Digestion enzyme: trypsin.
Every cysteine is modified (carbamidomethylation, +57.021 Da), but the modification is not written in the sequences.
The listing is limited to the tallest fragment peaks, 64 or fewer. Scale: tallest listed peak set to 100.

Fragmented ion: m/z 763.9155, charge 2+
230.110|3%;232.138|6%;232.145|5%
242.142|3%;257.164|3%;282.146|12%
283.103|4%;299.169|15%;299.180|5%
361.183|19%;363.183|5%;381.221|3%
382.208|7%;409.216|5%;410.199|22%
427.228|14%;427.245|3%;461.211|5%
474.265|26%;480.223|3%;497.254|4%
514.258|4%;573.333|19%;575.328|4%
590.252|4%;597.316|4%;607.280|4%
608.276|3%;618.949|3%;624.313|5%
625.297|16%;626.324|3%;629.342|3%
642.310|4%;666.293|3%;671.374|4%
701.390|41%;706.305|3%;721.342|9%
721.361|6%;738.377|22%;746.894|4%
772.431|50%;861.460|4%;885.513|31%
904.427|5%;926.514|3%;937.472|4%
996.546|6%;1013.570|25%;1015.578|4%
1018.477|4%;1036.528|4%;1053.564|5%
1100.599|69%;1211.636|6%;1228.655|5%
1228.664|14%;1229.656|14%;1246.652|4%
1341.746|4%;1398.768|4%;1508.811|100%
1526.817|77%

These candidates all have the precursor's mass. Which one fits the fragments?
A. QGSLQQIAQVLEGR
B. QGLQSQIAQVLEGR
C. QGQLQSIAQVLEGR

Answer: B

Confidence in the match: 99%
Assignments:
m/z 232.14: y2
m/z 282.15: b3-NH3
m/z 299.17: b3
m/z 361.18: y3
m/z 409.22: b4-H2O
m/z 410.20: b4-NH3
m/z 427.23: b4
m/z 474.27: y4
m/z 514.26: b5
m/z 573.33: y5
m/z 624.31: b6-H2O
m/z 625.30: b6-NH3
m/z 642.31: b6
m/z 671.37: y12^2
m/z 701.39: y6
m/z 738.38: b7-NH3
m/z 772.43: y7
m/z 885.51: y8
m/z 937.47: b9-NH3
m/z 996.55: y9-NH3
m/z 1013.57: y9
m/z 1036.53: b10-NH3
m/z 1053.56: b10
m/z 1100.60: y10
m/z 1211.64: y11-NH3
m/z 1228.66: y11
m/z 1341.75: y12
m/z 1398.77: y13
m/z 1526.82: parent